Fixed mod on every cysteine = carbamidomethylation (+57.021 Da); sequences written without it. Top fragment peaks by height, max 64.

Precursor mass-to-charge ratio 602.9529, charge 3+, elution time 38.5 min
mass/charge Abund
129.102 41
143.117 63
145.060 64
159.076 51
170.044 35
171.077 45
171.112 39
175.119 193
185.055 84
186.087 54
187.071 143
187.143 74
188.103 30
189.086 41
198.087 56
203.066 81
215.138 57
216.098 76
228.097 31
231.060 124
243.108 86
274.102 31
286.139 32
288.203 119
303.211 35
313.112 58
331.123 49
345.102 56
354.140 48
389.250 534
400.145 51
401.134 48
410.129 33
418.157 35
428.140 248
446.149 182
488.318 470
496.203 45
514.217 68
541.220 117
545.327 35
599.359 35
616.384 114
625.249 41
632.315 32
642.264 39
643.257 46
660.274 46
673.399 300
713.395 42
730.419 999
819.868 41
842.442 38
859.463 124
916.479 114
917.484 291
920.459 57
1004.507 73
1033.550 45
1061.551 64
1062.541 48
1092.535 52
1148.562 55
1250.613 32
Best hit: DDNTLTSGSGEGGQVTLR
Confidence in the match: firm
PTMs: none | Molecular formula: C71H119N23O32 | Theoretical neutral mass: 1805.8391 Da | Precursor error: -1.3 ppm | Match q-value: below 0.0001 | Taxon: Sordaria macrospora | Neutral mass: 1805.837 Da
Fragment assignments:
- y7, 730.419
- y3, 389.250
- y4, 488.318
- y6, 673.399
- b4-18, 428.140
- y1, 175.119
- b4, 446.149
- internal GE, 187.071
- b2, 231.060
- y8, 859.463
- y2, 288.203
- b5-18, 541.220
- y5, 616.384
- y9, 916.479
- internal GGQ, 243.108
- a2, 203.066
- internal NT, 216.098
- internal TL-28, 187.143
- internal SG, 145.060
- internal DNT-18, 313.112
- internal TL, 215.138
- internal NT-18, 198.087
- b3, 345.102
- internal GQ, 186.087
- internal GE-28, 159.076
- internal DNT, 331.123
- b6-17, 643.257
- b6, 660.274
- internal TS-18, 171.077
- y7-17, 713.395
- internal TS, 189.086
- b6-18, 642.264
- y8-17, 842.442
- a4, 418.157
- internal SGE, 274.102
- internal NT-28, 188.103

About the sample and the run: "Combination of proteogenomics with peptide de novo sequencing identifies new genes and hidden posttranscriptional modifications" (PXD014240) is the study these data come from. Species sampled: Sordaria macrospora. Recorded for this sample: strain: R19027 (wild type); genotype: wild type; genome: PRJNA391581; material: mycelium; time: 7 days; medium: BMM liquid medium; method: trypsin digestion, pH 8. The protein sample was treated with trypsin for digestion.